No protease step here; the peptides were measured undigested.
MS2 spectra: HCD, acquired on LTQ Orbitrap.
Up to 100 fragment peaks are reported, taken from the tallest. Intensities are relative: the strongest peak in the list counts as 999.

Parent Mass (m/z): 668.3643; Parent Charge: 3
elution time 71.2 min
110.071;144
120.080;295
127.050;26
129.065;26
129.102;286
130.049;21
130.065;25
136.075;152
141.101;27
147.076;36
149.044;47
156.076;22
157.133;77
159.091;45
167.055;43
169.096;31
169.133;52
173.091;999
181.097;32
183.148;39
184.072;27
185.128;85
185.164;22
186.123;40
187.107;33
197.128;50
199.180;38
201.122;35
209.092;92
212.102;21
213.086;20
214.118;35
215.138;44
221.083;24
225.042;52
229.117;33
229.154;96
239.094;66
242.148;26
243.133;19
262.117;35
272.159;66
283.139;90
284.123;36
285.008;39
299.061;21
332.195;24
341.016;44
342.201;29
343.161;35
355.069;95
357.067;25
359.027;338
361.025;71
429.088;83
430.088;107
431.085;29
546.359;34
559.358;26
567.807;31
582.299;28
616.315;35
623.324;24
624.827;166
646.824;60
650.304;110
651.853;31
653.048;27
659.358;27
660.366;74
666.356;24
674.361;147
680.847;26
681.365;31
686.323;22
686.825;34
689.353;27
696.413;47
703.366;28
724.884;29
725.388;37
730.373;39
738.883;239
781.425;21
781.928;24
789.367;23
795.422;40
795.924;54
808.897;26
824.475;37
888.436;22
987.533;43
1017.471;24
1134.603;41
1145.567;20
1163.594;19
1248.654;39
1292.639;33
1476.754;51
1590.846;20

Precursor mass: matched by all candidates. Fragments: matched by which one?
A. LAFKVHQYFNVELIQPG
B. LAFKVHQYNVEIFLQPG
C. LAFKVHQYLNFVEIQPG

Which one? A, LAFKVHQYFNVELIQPG. Matched b and y ions stand at 15 for A, 8 for B and 9 for C.

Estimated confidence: firm
Fragment matches:
173.091  y2
120.080  imm(F)
738.883  b12^2
624.827  b10^2
136.075  imm(Y)
674.361  b11^2
110.071  imm(H)
283.139  y3-18
185.128  b2
157.133  a2
795.924  b13^2 isotope
1476.754  b12
696.413  b6
215.138  internal EL-28
987.533  b8
1134.603  b9
795.422  b13^2
186.123  internal NV-28
1248.654  b10
730.373  b12-17^2
824.475  b7
284.123  y3-17
201.122  internal VE-28
616.315  b10-17^2
262.117  internal FN
214.118  internal NV
343.161  internal NVE
229.117  internal VE
567.807  b9^2
342.201  internal VEL
242.148  internal IQ
559.358  b5
332.195  b3
243.133  internal EL